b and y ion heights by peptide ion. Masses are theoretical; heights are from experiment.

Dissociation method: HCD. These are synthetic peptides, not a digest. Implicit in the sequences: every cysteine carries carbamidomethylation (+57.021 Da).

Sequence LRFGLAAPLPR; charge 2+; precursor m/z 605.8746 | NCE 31
1036.630 7 = b10, 941.557 45 = y9, 939.577 39 = b9,
794.488 16 = y8, 729.441 31 = b7, 658.404 5 = b6,
624.383 23 = y6, 553.346 13 = y5, 549.333 7 = y10++,
482.309 19 = y4, 413.750 9 = b8++, 365.224 4 = b7++,
272.172 19 = y2, 270.192 22 = b2, 175.119 100 = y1

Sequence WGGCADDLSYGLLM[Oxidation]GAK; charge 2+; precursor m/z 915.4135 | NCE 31
1643.740 12 = y16, 1529.697 8 = y14, 1369.667 34 = y13,
1298.630 38 = y12, 1183.603 32 = y11, 1068.576 34 = y10,
955.492 100 = y9, 875.335 10 = b8, 868.460 55 = y8,
762.251 15 = b7, 705.396 59 = y7, 647.224 22 = b6,
535.291 32 = y5, 532.197 9 = b5, 461.160 17 = b4,
422.207 40 = y4, 301.130 26 = b3, 275.171 33 = y3,
244.108 14 = b2, 218.150 9 = y2, 147.113 21 = y1

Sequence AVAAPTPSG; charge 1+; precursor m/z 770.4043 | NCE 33
529.262 8 = y6, 511.287 2 = b6, 458.225 24 = y5,
410.240 3 = b5, 361.172 7 = y4, 313.187 13 = b4,
260.124 100 = y3, 242.150 39 = b3, 171.113 15 = b2

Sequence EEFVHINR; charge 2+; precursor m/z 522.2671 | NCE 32
914.484 3 = y7, 785.442 36 = y6, 642.288 4 = b5,
638.373 40 = y5, 539.305 100 = y4, 457.746 5 = y7++,
406.161 14 = b3, 402.246 37 = y3, 393.224 19 = y6++,
319.690 10 = y5++, 289.162 18 = y2, 270.156 46 = y4++,
259.092 36 = b2, 175.119 11 = y1

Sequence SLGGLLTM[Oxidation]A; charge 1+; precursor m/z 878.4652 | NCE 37
541.334 5 = b6, 451.222 8 = y4, 428.250 48 = b5,
338.138 92 = y3, 315.166 100 = b4, 258.145 15 = b3,
237.090 100 = y2, 201.123 37 = b2

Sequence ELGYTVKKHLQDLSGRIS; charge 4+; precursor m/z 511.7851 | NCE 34
1125.601 3 = y10, 988.542 3 = y9, 875.458 8 = y8,
791.457 14 = y14++, 747.400 19 = y7, 740.933 8 = y13++,
691.399 16 = y12++, 639.030 4 = y17+++, 632.373 17 = y6,
627.352 11 = y11++, 601.336 52 = y16+++, 585.338 2 = b10++,
582.328 16 = y15+++, 563.304 12 = y10++, 557.302 5 = b15+++,
538.295 2 = b14+++, 527.974 17 = y14+++, 519.289 100 = y5,
494.291 5 = y13+++, 438.233 1 = y8++, 432.257 39 = y4,
375.235 2 = y3, 316.690 1 = y6++, 300.155 2 = b3,
260.148 5 = y5++, 243.134 11 = b2, 110.071 23 = imm. H,
106.050 15 = y1

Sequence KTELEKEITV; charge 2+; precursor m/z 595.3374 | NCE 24
1061.573 62 = y9, 971.541 77 = b8, 960.525 38 = y8,
858.457 15 = b7, 831.482 10 = y7, 729.414 13 = b6,
718.398 10 = y6, 601.319 32 = b5, 589.356 14 = y5,
536.798 100 = b9++, 486.274 35 = b8++, 472.277 32 = b4,
429.732 6 = b7++, 359.193 8 = b3, 230.150 18 = b2,
219.134 78 = y2, 118.086 5 = y1

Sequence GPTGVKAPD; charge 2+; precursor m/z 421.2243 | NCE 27
687.367 70 = y7, 611.351 30 = b7, 586.320 68 = y6,
529.298 21 = y5, 430.230 27 = y4, 412.219 100 = b5,
392.714 41 = y8++, 354.706 5 = b8++, 344.187 9 = y7++,
313.151 7 = b4, 302.135 15 = y3, 293.663 8 = y6++,
256.129 29 = b3, 231.098 64 = y2, 155.081 46 = b2

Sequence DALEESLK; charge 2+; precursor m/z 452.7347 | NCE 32
718.398 100 = y6, 605.314 94 = y5, 476.271 36 = y4,
359.703 8 = y6++, 347.229 29 = y3, 300.155 6 = b3,
260.197 15 = y2, 187.071 56 = b2, 147.113 20 = y1

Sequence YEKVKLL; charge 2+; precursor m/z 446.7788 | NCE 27
761.456 28 = b6, 729.487 42 = y6, 648.372 15 = b5,
600.444 100 = y5, 520.277 28 = b4, 472.349 22 = y4,
421.208 10 = b3, 381.231 40 = b6++, 373.281 23 = y3,
365.247 13 = y6++, 324.689 3 = b5++, 300.726 10 = y5++,
293.113 48 = b2, 245.186 24 = y2, 132.102 44 = y1

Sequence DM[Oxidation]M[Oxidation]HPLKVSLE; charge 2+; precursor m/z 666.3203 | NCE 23
1071.496 12 = b9, 984.464 19 = b8, 922.536 7 = y8,
885.396 21 = b7, 785.477 47 = y7, 757.301 16 = b6,
608.807 35 = y10++, 592.794 100 = b10++, 575.340 10 = y5,
547.164 27 = b4, 535.289 14 = y9++, 492.736 13 = b8++,
447.245 11 = y4, 410.105 5 = b3, 348.177 14 = y3,
263.070 7 = b2, 261.145 22 = y2, 148.060 36 = y1